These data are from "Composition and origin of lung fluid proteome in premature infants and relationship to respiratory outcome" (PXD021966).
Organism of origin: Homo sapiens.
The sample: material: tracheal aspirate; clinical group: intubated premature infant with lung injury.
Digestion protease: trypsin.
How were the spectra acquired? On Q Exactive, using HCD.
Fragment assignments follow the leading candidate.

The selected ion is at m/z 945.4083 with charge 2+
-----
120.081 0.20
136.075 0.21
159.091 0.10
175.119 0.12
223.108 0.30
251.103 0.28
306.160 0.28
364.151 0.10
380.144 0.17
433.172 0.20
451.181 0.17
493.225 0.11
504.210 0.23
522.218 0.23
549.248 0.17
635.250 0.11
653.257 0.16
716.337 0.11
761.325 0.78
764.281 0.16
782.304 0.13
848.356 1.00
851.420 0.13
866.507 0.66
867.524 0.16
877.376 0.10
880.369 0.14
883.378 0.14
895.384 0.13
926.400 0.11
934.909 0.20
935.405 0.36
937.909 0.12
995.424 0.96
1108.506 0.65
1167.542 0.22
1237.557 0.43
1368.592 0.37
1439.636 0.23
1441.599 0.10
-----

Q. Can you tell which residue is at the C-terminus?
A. Arginine (R)

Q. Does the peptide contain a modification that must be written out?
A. Nope.

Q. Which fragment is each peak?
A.
120.081,F immonium
136.075,Y immonium
175.119,y1+
223.108,a2+
251.103,b2+
306.160,y2+
364.151,YEA internal
380.144,b3+
433.172,b4-H2O+
451.181,b4+
504.210,b5-H2O+
522.218,b5+
549.248,y4+
635.250,b6-H2O+
653.257,b6+
761.325,y6+
764.281,b7-H2O+
782.304,b7+
848.356,y7+
877.376,b8-H2O+
895.384,b8+
995.424,y8+
1108.506,y9+
1237.557,y10+
1368.592,y11+
1439.636,y12+

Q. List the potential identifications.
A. SYEAAMELFSPDQDMR 0.99

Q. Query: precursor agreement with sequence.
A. The error is +2.6 ppm relative to the theoretical m/z of 945.4059.

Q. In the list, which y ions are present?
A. y1, y2, y4, y6, y7, y8, y9, y10, y11 and y12.

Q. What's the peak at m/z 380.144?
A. What appears at m/z 380.144 is b3+, namely the first 3 residues (SYE), charge 1+.

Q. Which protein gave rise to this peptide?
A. Uteroglobin (SCGB1A1, P11684), residues 41 to 56.